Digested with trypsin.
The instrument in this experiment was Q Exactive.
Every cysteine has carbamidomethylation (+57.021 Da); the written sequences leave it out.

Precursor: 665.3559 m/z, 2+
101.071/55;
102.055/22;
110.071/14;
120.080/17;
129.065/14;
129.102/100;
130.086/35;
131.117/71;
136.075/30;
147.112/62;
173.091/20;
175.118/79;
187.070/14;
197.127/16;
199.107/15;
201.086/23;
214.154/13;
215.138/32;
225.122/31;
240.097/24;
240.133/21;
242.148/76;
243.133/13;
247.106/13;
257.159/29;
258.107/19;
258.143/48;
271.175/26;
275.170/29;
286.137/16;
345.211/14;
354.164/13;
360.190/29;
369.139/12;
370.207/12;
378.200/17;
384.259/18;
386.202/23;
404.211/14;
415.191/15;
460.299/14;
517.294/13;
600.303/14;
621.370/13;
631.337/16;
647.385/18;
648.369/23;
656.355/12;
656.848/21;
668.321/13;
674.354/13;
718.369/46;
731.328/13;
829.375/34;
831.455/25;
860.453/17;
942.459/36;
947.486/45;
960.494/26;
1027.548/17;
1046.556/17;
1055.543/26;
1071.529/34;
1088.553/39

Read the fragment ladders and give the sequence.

The precursor ion at m/z 665.3559 carries charge 2+, so its neutral mass is 1328.697 Da.

y ions: C-terminus first, starting mass water plus a proton (19.018):
y1 147.112: +128.094 = K
y2 275.170: +128.058 = Q
y3 404.211: +129.041 = E
y4 517.294: +113.083 = L/I
y5 631.337: +114.043 = N
y6 718.369: +87.032 = S
y7 831.455: +113.086 = L/I
y8 960.494: +129.039 = E
y9 1088.553: +128.059 = Q
From the last y ion to the intact peptide (MH+): 241.15 = perhaps L/I + Q (order unknown)

b series read N-terminus first; origin at a proton (1.007):
b2 242.148: +241.141 = perhaps L/I + Q (order unknown)
b3 370.207: +128.059 = Q

These steps get as far as [gap 241.141]QELSNLEQK, leaving the gaps open. Any L could be I.

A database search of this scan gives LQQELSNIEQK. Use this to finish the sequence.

241.141 = LQ (calculated 241.143)
Total: 1328.694 Da calculated, 1328.697 Da from the precursor.

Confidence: 99%
Peak assignments:
mz,ion
101.071,immonium Q
102.055,immonium E
129.102,y1-H2O+
130.086,y1-NH3+
147.112,y1+
214.154,a2+
225.122,b2-NH3+
242.148,b2+
257.159,y2-H2O+
258.143,y2-NH3+
275.170,y2+
370.207,b3+
386.202,y3-H2O+
404.211,y3+
517.294,y4+
631.337,y5+
718.369,y6+
831.455,y7+
960.494,y8+
1071.529,y9-NH3+
1088.553,y9+